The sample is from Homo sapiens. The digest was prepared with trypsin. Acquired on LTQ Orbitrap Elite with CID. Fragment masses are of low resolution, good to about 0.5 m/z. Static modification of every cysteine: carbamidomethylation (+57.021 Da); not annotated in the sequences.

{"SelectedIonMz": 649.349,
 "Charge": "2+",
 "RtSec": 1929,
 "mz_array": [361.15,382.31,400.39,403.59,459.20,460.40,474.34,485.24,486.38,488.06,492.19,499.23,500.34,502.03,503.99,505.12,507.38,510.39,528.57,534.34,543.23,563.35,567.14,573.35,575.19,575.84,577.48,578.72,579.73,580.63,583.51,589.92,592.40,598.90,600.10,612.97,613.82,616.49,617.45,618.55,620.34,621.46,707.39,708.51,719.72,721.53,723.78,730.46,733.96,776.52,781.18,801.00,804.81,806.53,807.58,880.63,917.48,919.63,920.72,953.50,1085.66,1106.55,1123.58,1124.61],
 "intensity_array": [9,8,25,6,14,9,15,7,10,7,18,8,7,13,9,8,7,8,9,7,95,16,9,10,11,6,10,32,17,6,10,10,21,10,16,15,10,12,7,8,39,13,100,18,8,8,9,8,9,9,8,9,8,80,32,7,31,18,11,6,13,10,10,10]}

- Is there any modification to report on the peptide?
  The answer is no.

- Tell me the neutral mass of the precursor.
  A neutral mass of 1296.683 Da follows from (m/z − 1.00728) × 2.

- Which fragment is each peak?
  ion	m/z
y(3)	400.39
y(4)	563.35
y(5)	620.34
y(6)	707.39
y(7)	806.53
y(8)	919.63
y(10)^2+	592.40
b(5)	492.19
b(11)	1123.58
y(3)-H2O	382.31
b(4)-H2O	361.15
b(5)-H2O	474.34
b(6)-H2O	573.35
b(9)-H2O	880.63
b(11)-NH3	1106.55
y(5) 13C	621.46
y(6) 13C	708.51
y(7) 13C	807.58
y(8) 13C	920.72

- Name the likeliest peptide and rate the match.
  GGYTLVSGYPKR
Match confidence: near certain

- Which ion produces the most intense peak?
  For m/z 707.39, the assignment is y(6): the last 6 residues (SGYPKR), charge 1+.

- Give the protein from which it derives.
  Hemopexin (HPX, P02790), residues 333 to 344.

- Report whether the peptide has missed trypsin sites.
  The peptide has 1, after K11.